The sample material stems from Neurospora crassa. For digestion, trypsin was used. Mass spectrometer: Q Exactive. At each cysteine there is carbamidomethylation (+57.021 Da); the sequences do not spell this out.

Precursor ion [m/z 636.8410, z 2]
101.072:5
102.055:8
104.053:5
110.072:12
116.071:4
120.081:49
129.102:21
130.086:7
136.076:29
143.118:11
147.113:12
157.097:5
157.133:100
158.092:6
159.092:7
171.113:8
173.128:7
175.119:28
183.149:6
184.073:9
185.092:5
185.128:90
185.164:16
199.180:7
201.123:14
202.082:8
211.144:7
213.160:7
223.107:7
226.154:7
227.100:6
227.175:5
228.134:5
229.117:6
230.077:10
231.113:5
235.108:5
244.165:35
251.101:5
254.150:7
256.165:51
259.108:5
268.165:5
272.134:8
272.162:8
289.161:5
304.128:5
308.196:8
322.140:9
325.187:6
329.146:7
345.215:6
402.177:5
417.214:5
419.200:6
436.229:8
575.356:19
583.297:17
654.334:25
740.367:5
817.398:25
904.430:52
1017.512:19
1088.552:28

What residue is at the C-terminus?
Arginine (R).

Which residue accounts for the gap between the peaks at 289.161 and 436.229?
Observed difference: 147.068. Matching residue: phenylalanine (F). Residue mass: 147.068.

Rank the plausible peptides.
AIALSYAFFNR
Reliability: very strong

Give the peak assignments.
{"a2": 157.133, "b2": 185.128, "y7": 904.430, "b3": 256.165, "immonium F": 120.081, "immonium Y": 136.076, "y9": 1088.552, "y1": 175.119, "y5": 654.334, "y6": 817.398, "y8": 1017.512, "y4": 583.297, "int. LS": 201.123, "int. SYA": 322.140, "y2-NH3": 272.134, "y3": 436.229, "int. ALS": 272.162, "int. LS-CO": 173.128, "int. SY-CO": 223.107, "int. ALS-H2O": 254.150, "y3-NH3": 419.200, "y1-NH3": 158.092, "int. SY": 251.101, "y2": 289.161, "int. SYA-H2O": 304.128, "int. YA": 235.108}

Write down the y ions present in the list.
y1, y2, y3, y4, y5, y6, y7, y8 and y9.